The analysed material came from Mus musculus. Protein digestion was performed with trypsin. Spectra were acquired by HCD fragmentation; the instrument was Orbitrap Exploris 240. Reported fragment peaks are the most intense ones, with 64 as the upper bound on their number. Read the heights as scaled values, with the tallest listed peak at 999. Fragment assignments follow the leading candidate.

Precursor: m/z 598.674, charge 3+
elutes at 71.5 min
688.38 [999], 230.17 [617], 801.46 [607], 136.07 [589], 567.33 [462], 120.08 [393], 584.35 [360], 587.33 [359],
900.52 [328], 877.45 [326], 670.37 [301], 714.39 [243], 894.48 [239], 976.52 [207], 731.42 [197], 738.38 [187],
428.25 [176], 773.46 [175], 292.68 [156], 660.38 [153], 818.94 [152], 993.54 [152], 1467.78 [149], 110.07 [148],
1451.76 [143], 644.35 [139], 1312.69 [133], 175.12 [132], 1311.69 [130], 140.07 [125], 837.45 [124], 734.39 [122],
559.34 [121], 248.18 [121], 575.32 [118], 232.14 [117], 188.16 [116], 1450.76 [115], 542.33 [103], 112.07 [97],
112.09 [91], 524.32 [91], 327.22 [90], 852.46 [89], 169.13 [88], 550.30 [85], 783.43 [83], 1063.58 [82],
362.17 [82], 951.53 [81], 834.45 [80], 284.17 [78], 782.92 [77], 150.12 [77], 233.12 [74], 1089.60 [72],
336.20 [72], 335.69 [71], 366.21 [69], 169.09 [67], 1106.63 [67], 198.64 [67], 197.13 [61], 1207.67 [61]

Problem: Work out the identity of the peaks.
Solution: [(112.09, "Imm-R-17"), (120.08, "Imm-F"), (136.07, "Imm-Y"), (169.13, "int(PV-28)"), (175.12, "y1"), (197.13, "int(PV)"), (230.17, "intact tag"), (232.14, "y2"), (284.17, "y5-17^2+"), (292.68, "y5^2+"), (327.22, "b1"), (362.17, "int(PYT)"), (366.21, "y6^2+"), (559.34, "a3"), (567.33, "y5-17"), (584.35, "y5"), (587.33, "b3"), (660.38, "a4"), (670.37, "b4-18"), (688.38, "b4"), (714.39, "y6-17"), (731.42, "y6"), (734.39, "y12^2+"), (773.46, "a5"), (801.46, "b5"), (877.45, "y7-17"), (894.48, "y7"), (900.52, "b6"), (976.52, "y8-17"), (993.54, "y8"), (1063.58, "b7"), (1089.60, "y9-17"), (1106.63, "y9"), (1207.67, "y10"), (1450.76, "y12-17"), (1451.76, "y12-17 isotope"), (1467.78, "y12")]

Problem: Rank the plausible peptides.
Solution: (tmt)-PPYTIVYFPVRGR (0.99)

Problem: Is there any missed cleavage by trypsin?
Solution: 1, on the C-terminal side of R11.